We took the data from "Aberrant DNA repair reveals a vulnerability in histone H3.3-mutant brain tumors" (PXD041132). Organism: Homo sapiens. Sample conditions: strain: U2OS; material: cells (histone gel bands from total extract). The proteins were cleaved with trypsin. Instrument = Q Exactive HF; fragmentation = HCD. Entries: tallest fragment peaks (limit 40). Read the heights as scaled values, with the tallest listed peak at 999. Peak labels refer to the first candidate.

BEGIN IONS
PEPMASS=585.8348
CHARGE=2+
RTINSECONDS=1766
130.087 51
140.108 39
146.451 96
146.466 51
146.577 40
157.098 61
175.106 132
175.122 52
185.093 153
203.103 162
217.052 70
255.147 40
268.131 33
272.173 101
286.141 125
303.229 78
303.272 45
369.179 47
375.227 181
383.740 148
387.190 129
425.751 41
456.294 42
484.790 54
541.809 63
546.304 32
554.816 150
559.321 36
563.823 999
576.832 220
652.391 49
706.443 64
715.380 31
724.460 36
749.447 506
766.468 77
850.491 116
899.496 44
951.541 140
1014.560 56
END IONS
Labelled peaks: 175.122 -> y1 +R, 272.173 -> y2 +P, 456.294 -> y3 +K[Propionyl], 766.468 -> y6 +PGR, 383.740 -> y6(2+), 484.790 -> y8(2+) +TT, 203.103 -> b2 +TT, 715.380 -> b7, 899.496 -> b8 +K[Propionyl], 255.147 -> y2-NH3, 652.391 -> y5-NH3, 749.447 -> y6-NH3, 375.227 -> y6-NH3(2+), 850.491 -> y7-NH3, 425.751 -> y7-NH3(2+), 951.541 -> y8-NH3, 185.093 -> b2-H2O, 286.141 -> b3-H2O, 387.190 -> b4-H2O, 175.106 -> a2, 576.832 -> p-H2O(2+)
Top candidate: TTTTPGRK[Propionyl]PR (90%)
PTMs: propionylation on K8
Formula: C49H87N17O16
Monoisotopic mass: 1169.6517 Da
Precursor error: +2.9 ppm
Source protein: High mobility group protein HMG-I/HMG-Y (HMGA1, P17096)
Location: 75-84
Organism: Homo sapiens
Observed mass: 1169.655 Da
Residues the ladder does not order: P5-R7